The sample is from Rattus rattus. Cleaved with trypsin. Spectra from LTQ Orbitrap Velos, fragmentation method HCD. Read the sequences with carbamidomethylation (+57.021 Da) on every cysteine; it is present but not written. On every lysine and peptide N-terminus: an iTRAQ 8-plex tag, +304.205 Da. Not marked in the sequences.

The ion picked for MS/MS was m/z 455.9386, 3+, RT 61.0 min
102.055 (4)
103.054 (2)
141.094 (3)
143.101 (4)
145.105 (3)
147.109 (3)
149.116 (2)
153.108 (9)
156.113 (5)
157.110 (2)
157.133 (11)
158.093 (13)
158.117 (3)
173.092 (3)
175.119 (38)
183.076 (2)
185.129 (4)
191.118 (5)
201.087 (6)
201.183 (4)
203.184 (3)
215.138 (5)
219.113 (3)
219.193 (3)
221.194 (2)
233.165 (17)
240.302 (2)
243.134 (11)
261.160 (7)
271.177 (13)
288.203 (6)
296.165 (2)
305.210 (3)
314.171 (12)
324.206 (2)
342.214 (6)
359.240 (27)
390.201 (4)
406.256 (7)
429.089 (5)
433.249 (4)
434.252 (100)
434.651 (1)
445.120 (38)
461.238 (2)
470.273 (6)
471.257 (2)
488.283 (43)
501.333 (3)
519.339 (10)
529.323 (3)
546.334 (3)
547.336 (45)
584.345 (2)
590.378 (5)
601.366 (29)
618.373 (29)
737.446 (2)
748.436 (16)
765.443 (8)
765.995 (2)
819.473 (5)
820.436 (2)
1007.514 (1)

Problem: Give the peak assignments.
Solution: y1 +R 175.12, y2 +L 288.20, y3 +A 359.24, y4 +E 488.28, y5 +L 601.37, y6 +F 748.44, y7 +A 819.47, b1 +E 434.25, b2 +L 547.34, b3 +A 618.37, b4 +F 765.44, y1-H2O 157.11, y1-NH3 158.09, y2-NH3 271.18, y3-NH3 342.21, y4-H2O 470.27, y4-NH3 471.26, y5-NH3 584.35, b2-H2O 529.32, a1 406.26, a2 519.34, a3 590.38, a4 737.45, internal-LA-CO 157.13, internal-EA-CO 173.09, internal-EA-H2O 183.08, internal-LA 185.13, internal-AF-CO 191.12, internal-EA 201.09, internal-LE-CO 215.14, internal-AF 219.11, internal-FL-CO 233.17, internal-LE 243.13, internal-FL 261.16, internal-LEA-H2O 296.17, internal-LEA 314.17, internal-FLE 390.20, internal-AFLE 461.24, E immonium 102.06, whole tag 305.21

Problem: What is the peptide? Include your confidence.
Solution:
1) ELAFLEALR - 99%